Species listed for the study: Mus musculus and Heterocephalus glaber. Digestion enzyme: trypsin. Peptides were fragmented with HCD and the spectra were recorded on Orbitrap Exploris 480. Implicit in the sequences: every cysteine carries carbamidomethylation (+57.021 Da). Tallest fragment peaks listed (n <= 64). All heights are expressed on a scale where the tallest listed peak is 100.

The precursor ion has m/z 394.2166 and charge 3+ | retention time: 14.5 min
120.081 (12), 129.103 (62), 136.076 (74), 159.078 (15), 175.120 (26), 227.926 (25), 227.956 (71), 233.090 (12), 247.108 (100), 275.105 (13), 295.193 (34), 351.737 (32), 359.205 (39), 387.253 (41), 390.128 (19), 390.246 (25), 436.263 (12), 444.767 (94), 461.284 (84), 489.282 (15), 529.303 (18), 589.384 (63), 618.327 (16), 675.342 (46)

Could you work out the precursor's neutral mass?
In daltons, 1179.628, from (m/z − 1.00728) × 3.

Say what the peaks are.
| m/z | ion |
|---|---|
| 175.12 | y1 +R |
| 390.25 | y3 +SK |
| 461.28 | y4 +A |
| 589.38 | y5 +K |
| 295.19 | y5²⁺ |
| 351.74 | y6²⁺ +L |
| 387.25 | y7²⁺ +A |
| 444.77 | y8²⁺ +D |
| 275.11 | b2-H2O |
| 390.13 | b3-H2O |
| 159.08 | int AS |
| 136.08 | imm Y |

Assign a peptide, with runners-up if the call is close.
EYDALKASKR
Assignment confidence: almost certain

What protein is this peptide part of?
Leucine-rich repeat-containing protein 59 (Lrrc59, A0AAX6REF9, Heterocephalus glaber), residues 202 to 211.

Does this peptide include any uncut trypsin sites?
2 left uncut: after K6 and K9.

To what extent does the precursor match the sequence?
Calculated m/z 394.2155 implies an error of +2.7 ppm.